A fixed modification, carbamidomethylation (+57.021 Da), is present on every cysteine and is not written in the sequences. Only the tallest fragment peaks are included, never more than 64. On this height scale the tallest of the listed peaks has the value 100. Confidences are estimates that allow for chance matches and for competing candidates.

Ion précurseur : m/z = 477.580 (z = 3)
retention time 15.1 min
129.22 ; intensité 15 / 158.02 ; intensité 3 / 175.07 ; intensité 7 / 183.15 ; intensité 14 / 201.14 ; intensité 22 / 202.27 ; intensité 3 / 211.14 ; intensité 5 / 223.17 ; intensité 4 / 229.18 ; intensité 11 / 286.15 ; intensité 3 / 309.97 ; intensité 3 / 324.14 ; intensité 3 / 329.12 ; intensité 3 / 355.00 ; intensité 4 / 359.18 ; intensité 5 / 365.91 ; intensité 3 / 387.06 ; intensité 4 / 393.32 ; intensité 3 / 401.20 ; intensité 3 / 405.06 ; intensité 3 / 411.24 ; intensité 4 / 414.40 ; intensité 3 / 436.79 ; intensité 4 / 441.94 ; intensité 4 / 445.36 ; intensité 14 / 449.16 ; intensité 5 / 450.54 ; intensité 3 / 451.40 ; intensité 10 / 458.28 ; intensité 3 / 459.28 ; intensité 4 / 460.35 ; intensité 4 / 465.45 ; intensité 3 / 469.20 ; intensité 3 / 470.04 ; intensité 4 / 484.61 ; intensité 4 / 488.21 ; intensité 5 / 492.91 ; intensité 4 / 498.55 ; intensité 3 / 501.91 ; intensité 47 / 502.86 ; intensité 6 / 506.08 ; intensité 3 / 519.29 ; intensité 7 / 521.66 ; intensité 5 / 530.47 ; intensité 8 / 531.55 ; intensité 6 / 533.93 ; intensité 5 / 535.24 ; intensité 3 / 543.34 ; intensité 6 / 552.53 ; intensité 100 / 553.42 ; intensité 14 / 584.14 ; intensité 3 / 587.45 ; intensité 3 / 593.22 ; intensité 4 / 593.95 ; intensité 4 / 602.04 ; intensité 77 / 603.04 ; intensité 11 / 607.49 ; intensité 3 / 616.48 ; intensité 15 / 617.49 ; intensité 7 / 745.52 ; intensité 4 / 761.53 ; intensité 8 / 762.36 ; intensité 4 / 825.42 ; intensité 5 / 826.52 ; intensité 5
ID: EVVTTREPGGTER, probability 99%
Matched intensity: 58%; Backbone bonds with an ion: 8 of 12; Protein match: Thymidylate kinase (tmk, B7KP86); Position in protein: 39-51; Organism: Methylorubrum extorquens; Neutral mass: 1429.718 Da
Peak annotations:
129.22 ; intensité 15 none / 158.02 ; intensité 3 none / 175.07 ; intensité 7 y1 / 183.15 ; intensité 14 none / 201.14 ; intensité 22 a2 / 202.27 ; intensité 3 none / 211.14 ; intensité 5 none / 223.17 ; intensité 4 none / 229.18 ; intensité 11 b2 / 286.15 ; intensité 3 none / 309.97 ; intensité 3 none / 324.14 ; intensité 3 none / 329.12 ; intensité 3 none / 355.00 ; intensité 4 none / 359.18 ; intensité 5 none / 365.91 ; intensité 3 none / 387.06 ; intensité 4 none / 393.32 ; intensité 3 none / 401.20 ; intensité 3 none / 405.06 ; intensité 3 none / 411.24 ; intensité 4 none / 414.40 ; intensité 3 none / 436.79 ; intensité 4 none / 441.94 ; intensité 4 none / 445.36 ; intensité 14 y4-NH3 / 449.16 ; intensité 5 none / 450.54 ; intensité 3 none / 451.40 ; intensité 10 y8++ / 458.28 ; intensité 3 none / 459.28 ; intensité 4 none / 460.35 ; intensité 4 none / 465.45 ; intensité 3 none / 469.20 ; intensité 3 none / 470.04 ; intensité 4 none / 484.61 ; intensité 4 none / 488.21 ; intensité 5 none / 492.91 ; intensité 4 none / 498.55 ; intensité 3 none / 501.91 ; intensité 47 y9++ / 502.86 ; intensité 6 none / 506.08 ; intensité 3 none / 519.29 ; intensité 7 y5 / 521.66 ; intensité 5 none / 530.47 ; intensité 8 b5 / 531.55 ; intensité 6 none / 533.93 ; intensité 5 none / 535.24 ; intensité 3 none / 543.34 ; intensité 6 none / 552.53 ; intensité 100 y10++ / 553.42 ; intensité 14 none / 584.14 ; intensité 3 none / 587.45 ; intensité 3 none / 593.22 ; intensité 4 none / 593.95 ; intensité 4 none / 602.04 ; intensité 77 y11++ / 603.04 ; intensité 11 none / 607.49 ; intensité 3 none / 616.48 ; intensité 15 y6 / 617.49 ; intensité 7 y6 iso1 / 745.52 ; intensité 4 y7 / 761.53 ; intensité 8 none / 762.36 ; intensité 4 none / 825.42 ; intensité 5 none / 826.52 ; intensité 5 none

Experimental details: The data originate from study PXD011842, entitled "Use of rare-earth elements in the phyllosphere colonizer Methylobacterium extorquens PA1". Sample: Methylorubrum extorquens PA1. The peptides come from proteins digested with trypsin. Acquisition: HCD on Orbitrap Fusion. Fragments were measured at unit resolution, so match them within 0.5 m/z.